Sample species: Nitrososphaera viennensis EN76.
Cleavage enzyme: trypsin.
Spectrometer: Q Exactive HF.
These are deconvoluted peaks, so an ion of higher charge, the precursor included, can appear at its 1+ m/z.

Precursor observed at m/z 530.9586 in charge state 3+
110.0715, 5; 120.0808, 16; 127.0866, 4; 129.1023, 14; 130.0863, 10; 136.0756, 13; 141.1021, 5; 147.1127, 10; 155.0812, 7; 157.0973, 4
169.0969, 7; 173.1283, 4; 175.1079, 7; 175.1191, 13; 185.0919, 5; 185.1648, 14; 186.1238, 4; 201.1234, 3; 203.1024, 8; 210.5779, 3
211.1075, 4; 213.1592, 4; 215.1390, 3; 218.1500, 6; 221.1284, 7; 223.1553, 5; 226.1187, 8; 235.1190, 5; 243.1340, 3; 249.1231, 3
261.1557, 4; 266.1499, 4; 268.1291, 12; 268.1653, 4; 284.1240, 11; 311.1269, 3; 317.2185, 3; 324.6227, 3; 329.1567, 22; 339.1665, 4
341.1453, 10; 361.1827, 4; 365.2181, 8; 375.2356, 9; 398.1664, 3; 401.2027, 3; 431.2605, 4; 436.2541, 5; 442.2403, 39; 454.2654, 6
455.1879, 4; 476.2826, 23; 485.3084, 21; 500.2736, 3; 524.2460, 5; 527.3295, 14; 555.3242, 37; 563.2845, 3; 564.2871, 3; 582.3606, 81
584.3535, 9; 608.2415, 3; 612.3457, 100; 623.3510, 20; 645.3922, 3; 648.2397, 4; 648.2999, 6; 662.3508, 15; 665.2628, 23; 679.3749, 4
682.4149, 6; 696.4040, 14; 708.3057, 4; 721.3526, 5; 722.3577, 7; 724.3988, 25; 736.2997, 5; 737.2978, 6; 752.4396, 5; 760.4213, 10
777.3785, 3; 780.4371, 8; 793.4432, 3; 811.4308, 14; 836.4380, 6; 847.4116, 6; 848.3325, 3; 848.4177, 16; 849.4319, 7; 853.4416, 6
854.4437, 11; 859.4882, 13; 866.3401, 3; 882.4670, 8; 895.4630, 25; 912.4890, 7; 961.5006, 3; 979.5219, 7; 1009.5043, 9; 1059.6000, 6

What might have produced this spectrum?
RGDIIGPADNPPAVAK (almost certain)

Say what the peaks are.
612.35 [b6], 582.36 [y6], 442.24 [b4], 555.32 [b5], 895.46 [b9], 329.16 [b3], 485.31 [y5], 623.35 [y13-17^2], 527.33 [a5], 696.40 [y7], 811.43 [y8], 129.10 [y1-18], 284.12 [internal PAD], 341.15 [internal GPAD], 147.11 [y1], 130.09 [y1-17], 584.35 [a6], 1009.50 [b10], 365.22 [internal PPAV], 226.12 [internal GPA], 780.44 [b8], 882.47 [y9], 169.10 [internal PA], 979.52 [y10], 155.08 [internal GP], 218.15 [y2], 436.25 [internal PPAVA], 752.44 [a8], 141.10 [internal PA-28], 127.09 [internal GP-28], 679.37 [y7-17], 266.15 [internal PPA], 268.17 [internal IGP], 398.17 [internal PADN], 317.22 [y3], 201.12 [y2-17]

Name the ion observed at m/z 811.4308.
Assignment for m/z 811.4308: y8, i.e. the last 8 residues (DNPPAVAK), charge 1+.

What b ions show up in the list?
b3, b4, b5, b6, b8, b9 and b10.

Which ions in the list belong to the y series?
y1, y2, y3, y5, y6, y7, y8, y9 and y10.

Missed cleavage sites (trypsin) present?
1 altogether: after R1.